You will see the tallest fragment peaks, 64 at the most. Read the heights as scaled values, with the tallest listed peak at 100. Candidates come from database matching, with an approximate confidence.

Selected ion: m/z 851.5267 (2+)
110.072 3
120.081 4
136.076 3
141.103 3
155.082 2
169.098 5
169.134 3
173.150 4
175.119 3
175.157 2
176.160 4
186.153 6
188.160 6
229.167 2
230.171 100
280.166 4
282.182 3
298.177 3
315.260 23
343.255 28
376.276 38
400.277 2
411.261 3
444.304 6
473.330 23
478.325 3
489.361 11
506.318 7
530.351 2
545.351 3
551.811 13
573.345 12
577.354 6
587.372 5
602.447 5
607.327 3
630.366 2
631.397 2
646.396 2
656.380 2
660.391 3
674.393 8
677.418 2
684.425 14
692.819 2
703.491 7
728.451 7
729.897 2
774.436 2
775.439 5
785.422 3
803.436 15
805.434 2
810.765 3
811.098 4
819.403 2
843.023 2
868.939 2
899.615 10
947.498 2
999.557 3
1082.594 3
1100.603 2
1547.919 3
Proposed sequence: (tmt)-LTQ(deam)TEPVTLIK(tmt) 99%
PTMs: a TMT 6/10/11-plex tag on the N-terminus, deamidation on Q3 and a TMT 6/10/11-plex tag on K11
Molecular formula: C72[13C]8H138N14[15N]2O23
Matched intensity: 64%
Cleavages seen: 9 of 10
Observed mass: 1701.039 Da
Interpreted peaks: 230.171 [whole tag], 280.166 [int(PVT-H2O)], 298.177 [int(PVT)], 315.260 [a1], 343.255 [b1], 376.276 [y1], 411.261 [int(PVTL)], 444.304 [b2], 489.361 [y2], 506.318 [y7-NH3^2], 545.351 [a3], 573.345 [b3], 602.447 [y3], 646.396 [a4], 656.380 [b4-H2O], 674.393 [b4], 703.491 [y4], 775.439 [a5], 785.422 [b5-H2O], 803.436 [b5], 899.615 [y6], 999.557 [b7], 1082.594 [b8-H2O], 1100.603 [b8]

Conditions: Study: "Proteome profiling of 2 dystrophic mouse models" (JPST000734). The sample was taken from Mus musculus. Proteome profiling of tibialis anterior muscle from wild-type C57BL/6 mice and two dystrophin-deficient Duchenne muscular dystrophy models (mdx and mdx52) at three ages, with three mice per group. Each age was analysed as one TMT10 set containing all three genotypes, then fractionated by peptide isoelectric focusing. The sample: strain: C57BL/6 background; material: tibialis anterior muscle; health: mixed: healthy and Duchenne muscular dystrophy models; time: 80 weeks of age; multiplexed genotypes: wild type, mdx, mdx52 (3 mice each); fraction: IEF fraction 54. The protein sample was treated with trypsin for digestion. Instrument: Q Exactive (fragmentation by HCD).